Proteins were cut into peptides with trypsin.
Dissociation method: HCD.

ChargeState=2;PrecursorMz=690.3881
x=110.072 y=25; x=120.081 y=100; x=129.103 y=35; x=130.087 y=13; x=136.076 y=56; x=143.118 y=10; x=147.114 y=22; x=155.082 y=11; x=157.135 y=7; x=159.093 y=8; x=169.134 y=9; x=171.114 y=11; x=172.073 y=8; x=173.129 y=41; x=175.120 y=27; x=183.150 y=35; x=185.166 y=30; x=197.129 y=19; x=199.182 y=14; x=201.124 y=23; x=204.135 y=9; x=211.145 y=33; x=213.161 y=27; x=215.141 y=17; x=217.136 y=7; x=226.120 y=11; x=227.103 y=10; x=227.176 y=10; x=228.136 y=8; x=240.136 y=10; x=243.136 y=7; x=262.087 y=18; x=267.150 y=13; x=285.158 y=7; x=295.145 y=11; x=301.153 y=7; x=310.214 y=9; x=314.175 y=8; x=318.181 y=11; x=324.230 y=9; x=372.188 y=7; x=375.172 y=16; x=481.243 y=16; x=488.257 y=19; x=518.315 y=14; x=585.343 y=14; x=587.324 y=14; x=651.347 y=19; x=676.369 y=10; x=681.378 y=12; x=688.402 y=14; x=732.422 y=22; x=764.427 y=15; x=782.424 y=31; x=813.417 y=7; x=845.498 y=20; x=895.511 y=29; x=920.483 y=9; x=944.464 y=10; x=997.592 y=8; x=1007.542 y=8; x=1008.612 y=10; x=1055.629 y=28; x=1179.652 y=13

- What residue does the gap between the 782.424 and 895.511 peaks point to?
  Here the gap is 113.087, a match for leucine or isoleucine (L/I) with its residue mass of 113.084.

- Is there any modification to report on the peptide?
  None.

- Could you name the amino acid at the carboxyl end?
  R, that is, arginine.

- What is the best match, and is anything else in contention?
  SLGNLLTYPFVR
P(correct): 99%

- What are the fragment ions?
  175.120: y1, 518.315: y4, 681.378: y5, 782.424: y6, 895.511: y7, 1179.652: y10, 201.124: b2, 372.188: b4, 240.136: b3-18, 173.129: a2, 285.158: int(LGN), 120.081: imm(F), 136.076: imm(Y)